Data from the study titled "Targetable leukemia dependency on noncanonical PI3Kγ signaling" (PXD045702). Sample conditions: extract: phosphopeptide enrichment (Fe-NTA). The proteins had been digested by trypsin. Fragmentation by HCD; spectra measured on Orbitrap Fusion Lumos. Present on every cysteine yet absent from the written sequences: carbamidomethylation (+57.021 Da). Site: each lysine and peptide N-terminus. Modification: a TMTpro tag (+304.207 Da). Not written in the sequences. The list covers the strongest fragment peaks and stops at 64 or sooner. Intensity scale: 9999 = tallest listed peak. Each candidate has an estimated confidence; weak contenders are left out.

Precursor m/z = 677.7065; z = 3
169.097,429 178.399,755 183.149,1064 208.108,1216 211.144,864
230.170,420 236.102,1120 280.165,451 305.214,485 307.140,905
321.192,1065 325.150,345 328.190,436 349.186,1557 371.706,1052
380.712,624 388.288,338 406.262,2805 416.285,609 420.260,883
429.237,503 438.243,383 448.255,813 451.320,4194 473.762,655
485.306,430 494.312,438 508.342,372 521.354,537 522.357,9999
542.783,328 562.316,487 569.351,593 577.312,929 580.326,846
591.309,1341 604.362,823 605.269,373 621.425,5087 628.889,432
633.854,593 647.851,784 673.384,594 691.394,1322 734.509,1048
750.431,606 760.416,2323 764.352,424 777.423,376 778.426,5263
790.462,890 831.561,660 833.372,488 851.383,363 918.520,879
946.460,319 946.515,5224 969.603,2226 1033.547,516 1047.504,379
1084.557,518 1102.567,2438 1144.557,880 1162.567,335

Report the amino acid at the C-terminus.
Lysine (K).

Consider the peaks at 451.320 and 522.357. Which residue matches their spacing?
The residue mass of alanine (A) is 71.037, which matches the gap of 71.037.

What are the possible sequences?
TPTSSPASS(ph)PLVAK, very strong

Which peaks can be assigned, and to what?
ion	m/z
internal PA	169.10
internal PL-CO	183.15
internal PL	211.14
cleaved tag	305.21
b1	406.26
y5++	416.29
y1	451.32
b2-H2O	485.31
y7-H3PO4++	494.31
y2	522.36
b3	604.36
y3	621.43
b4-H2O	673.38
b4	691.39
y4	734.51
a5	750.43
b5-H2O	760.42
b5	778.43
y5	831.56
a7	918.52
b7	946.52
b8	1033.55
b9-H3PO4	1102.57